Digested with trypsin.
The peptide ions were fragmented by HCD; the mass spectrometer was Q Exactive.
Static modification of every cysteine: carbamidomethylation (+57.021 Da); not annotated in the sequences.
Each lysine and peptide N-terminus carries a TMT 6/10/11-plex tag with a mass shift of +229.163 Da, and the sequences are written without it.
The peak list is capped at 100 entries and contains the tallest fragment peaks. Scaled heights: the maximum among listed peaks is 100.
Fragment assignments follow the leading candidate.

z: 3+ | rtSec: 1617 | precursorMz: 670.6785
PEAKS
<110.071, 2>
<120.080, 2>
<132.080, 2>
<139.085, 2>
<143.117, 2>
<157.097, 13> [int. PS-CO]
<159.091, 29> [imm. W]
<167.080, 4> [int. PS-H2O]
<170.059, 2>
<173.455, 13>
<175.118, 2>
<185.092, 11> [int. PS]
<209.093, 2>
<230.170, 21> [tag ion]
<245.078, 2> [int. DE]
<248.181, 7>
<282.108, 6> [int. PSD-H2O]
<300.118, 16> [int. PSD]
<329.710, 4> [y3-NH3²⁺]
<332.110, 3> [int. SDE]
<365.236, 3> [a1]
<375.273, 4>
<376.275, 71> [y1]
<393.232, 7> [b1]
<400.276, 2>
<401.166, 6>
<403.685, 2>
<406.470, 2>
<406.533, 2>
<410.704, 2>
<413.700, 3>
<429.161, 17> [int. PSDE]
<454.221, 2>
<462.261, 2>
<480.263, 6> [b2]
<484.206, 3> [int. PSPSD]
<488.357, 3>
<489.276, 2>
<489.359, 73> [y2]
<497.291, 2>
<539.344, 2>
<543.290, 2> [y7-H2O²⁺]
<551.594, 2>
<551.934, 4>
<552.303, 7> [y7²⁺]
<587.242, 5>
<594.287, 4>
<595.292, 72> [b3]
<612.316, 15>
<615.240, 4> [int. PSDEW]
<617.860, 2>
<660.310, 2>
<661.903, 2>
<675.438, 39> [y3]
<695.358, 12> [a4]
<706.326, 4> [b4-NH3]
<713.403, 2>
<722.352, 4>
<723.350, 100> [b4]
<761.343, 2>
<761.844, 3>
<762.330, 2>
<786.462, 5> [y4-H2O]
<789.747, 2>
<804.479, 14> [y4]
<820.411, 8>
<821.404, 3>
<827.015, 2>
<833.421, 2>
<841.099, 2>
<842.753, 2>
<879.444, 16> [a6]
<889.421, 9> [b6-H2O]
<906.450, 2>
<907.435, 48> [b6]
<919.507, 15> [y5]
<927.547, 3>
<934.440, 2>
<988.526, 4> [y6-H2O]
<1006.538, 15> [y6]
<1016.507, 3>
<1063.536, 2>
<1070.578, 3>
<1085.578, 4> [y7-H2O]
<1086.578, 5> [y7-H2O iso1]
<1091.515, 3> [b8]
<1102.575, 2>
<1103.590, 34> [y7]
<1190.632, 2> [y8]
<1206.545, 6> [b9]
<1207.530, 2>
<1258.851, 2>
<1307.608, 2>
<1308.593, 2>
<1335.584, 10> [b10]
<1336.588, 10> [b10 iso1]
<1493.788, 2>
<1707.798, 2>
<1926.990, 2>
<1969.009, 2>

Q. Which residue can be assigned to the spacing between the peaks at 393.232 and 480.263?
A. For a gap of 87.031, the match is serine (S), with residue mass 87.032.

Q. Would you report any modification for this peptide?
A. Nope.

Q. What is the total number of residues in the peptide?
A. 13 amino acid residues.

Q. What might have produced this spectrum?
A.
- YSDQPSPSDEWLK (prob. 0.99)